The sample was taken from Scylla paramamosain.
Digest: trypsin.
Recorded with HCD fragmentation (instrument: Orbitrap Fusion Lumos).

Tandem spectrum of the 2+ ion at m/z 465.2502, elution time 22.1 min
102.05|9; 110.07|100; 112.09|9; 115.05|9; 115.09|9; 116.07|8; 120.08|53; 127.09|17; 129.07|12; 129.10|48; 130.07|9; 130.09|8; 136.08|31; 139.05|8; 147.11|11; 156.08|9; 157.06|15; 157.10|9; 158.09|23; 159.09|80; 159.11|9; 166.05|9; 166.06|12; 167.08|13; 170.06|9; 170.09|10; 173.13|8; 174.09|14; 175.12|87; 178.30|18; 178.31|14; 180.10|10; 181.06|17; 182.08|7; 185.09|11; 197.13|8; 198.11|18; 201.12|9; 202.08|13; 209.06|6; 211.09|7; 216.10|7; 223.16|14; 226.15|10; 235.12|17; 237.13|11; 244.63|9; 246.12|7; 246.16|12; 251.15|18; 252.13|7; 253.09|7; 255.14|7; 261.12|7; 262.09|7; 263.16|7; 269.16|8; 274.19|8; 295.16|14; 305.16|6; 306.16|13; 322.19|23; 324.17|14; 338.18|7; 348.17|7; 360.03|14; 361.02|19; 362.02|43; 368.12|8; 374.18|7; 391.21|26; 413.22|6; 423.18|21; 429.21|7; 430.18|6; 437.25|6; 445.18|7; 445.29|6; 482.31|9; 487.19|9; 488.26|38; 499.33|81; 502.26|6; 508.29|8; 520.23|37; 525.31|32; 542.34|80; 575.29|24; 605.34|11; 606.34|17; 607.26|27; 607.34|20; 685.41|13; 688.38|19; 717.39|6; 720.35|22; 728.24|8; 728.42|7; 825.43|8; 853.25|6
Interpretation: NSWPK[Carbamyl]VR, probability 0.90
Monoisotopic mass: 928.4879 Da | Precursor mass error: -2.2 ppm | Bonds covered: 5 of 6 | Organism: Scylla paramamosain
Fragment matches:
ion	m/z
imm(R-NH3)	112.09
y1-NH3	158.09
imm(W)	159.09
a2	174.09
y1	175.12
b2	202.08
y4-NH3(2+)	263.16
y2	274.19
y3	445.29
y4-NH3	525.31
y4	542.34
y5	728.42